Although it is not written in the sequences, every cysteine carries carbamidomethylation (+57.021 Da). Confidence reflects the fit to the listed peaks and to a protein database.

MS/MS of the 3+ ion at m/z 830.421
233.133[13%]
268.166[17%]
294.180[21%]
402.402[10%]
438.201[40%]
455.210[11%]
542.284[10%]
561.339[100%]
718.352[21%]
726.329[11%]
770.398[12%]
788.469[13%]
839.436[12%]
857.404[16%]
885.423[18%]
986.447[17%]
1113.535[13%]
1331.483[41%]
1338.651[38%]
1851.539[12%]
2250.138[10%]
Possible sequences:
* M[+15.9949]LPDELAAEIDLTSWQVPAVFK (60%)
Observed mass: 2488.241 Da
Peak identities:
294.180: y2
561.339: y5
788.469: y7
857.404: b8
986.447: b9
233.133: a2
268.166: int. VPA
455.210: int. LPDE

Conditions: Sample source (organism): Verticillium dahliae JR2. Experimental condition: strain: JR2; material: mycelium; medium: potato dextrose medium; time: 72 h growth; extract: GFP-Trap affinity pull-down. Digest: trypsin. Analysis was carried out on Q Exactive HF. Processing: isotope clusters collapsed and converted to charge 1; other peaks left as measured.